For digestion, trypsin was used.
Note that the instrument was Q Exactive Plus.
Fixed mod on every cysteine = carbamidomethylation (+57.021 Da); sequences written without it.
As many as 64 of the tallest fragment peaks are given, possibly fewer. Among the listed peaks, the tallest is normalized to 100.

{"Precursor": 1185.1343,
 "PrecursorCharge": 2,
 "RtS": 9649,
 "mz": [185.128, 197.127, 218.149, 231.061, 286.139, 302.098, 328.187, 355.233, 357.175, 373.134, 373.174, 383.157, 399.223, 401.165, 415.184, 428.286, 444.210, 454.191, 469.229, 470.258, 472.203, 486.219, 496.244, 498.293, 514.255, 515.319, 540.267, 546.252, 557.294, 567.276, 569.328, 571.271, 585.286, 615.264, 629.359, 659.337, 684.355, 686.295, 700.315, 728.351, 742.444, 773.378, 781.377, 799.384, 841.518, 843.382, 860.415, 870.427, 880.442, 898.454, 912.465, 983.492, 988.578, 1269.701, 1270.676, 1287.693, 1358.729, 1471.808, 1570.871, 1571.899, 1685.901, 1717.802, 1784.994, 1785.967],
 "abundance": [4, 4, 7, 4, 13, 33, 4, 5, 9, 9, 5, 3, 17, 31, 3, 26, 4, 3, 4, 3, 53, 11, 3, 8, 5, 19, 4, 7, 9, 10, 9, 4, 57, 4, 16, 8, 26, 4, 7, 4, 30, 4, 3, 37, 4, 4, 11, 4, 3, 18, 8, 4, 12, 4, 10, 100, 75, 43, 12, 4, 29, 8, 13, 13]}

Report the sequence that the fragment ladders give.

With m/z 1185.1343 and charge 2+, the precursor has a neutral mass of 2368.254 Da.

y series, read from the C-terminus, starting from water plus a proton (19.018):
y2 218.149: +199.131 = a gap that fits A + K (order open)
y4 428.286: +210.137 = a gap that fits L/I + P (order open)
y5 515.319: +87.033 = S
y6 629.359: +114.040 = N
y7 742.444: +113.085 = L/I
y8 841.518: +99.074 = V
y9 988.578: +147.060 = F
y? 1287.693: +299.115 = an unresolved gap
y? 1358.729: +71.036 = A
y? 1471.808: +113.079 = L/I
y? 1570.871: +99.063 = V
y? 1685.901: +115.030 = D
From: last y ion; to: whole peptide (MH+); difference: 683.36 = an unresolved gap

b series from the N-terminal end, starting value H+ (1.007):
b2 231.061: +230.054 = perhaps D + D
b3 302.098: +71.037 = A
b4 401.165: +99.067 = V
b5 472.203: +71.038 = A
b6 585.286: +113.083 = L/I
b7 684.355: +99.069 = V
b8 799.384: +115.029 = D
b9 898.454: +99.070 = V

Partial sequence: <230.054>AVALVDVLA<299.115>FVLNS<210.137><199.131>. L stands for leucine or isoleucine, which have the same mass.

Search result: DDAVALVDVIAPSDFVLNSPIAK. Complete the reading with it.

DD weighs 230.054, for the gap of 230.054.
PSD weighs 299.112, for the gap of 299.115.
PI weighs 210.137, for the gap of 210.137.
AK weighs 199.132, for the gap of 199.131.
Peptide mass: 2368.253 Da (calculated).

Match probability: 99%
Labelled peaks:
| m/z | ion |
|---|---|
| 185.128 | AL internal |
| 218.149 | y2+ |
| 231.061 | b2+ |
| 286.139 | DAV internal |
| 302.098 | b3+ |
| 328.187 | LVD internal |
| 355.233 | AVAL internal |
| 357.175 | DAVA internal |
| 373.174 | a4+ |
| 383.157 | b4-H2O+ |
| 399.223 | ALVD internal |
| 401.165 | b4+ |
| 428.286 | y4+ |
| 444.210 | a5+ |
| 454.191 | b5-H2O+ |
| 472.203 | b5+ |
| 498.293 | y5-NH3+ |
| 515.319 | y5+ |
| 546.252 | PSDFV internal |
| 557.294 | a6+ |
| 567.276 | b6-H2O+ |
| 585.286 | b6+ |
| 629.359 | y6+ |
| 659.337 | PSDFVL internal |
| 684.355 | b7+ |
| 742.444 | y7+ |
| 781.377 | b8-H2O+ |
| 799.384 | b8+ |
| 841.518 | y8+ |
| 880.442 | b9-H2O+ |
| 898.454 | b9+ |
| 988.578 | y9+ |
| 1270.676 | y12-NH3+ |
| 1287.693 | y12+ |
| 1358.729 | y13+ |
| 1471.808 | y14+ |
| 1570.871 | y15+ |
| 1685.901 | y16+ |
| 1784.994 | y17+ |